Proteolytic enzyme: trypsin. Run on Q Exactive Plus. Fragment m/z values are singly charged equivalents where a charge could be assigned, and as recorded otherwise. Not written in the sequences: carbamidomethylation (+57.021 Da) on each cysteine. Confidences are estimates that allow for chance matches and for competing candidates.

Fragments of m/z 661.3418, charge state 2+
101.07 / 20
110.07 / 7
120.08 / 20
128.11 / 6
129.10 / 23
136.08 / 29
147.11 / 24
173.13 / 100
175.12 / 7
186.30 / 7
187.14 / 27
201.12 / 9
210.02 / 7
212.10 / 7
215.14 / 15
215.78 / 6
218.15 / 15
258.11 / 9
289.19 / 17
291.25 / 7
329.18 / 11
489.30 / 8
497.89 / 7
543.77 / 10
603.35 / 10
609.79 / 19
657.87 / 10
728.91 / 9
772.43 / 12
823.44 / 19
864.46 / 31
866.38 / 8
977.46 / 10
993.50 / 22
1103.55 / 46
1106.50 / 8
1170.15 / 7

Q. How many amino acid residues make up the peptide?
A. A total of 12 residues.

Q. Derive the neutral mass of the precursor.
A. 1320.669 Da, calculated as (m/z − 1.00728) × 2.

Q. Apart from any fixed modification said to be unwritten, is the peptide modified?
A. None.

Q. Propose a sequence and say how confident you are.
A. SIQENFNSIAAK (99%)

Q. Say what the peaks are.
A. 101.07 = immonium Q | 120.08 = immonium F | 129.10 = y1-H2O | 147.11 = y1 | 173.13 = a2 | 201.12 = b2 | 218.15 = y2 | 258.11 = int. QE | 289.19 = y3 | 329.18 = b3 | 489.30 = y5 | 603.35 = y6 | 864.46 = y8 | 993.50 = y9 | 1103.55 = y10-H2O

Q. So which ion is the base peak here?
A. The signal at m/z 173.13 corresponds to a2, namely the first 2 residues (SI), charge 1+, minus CO.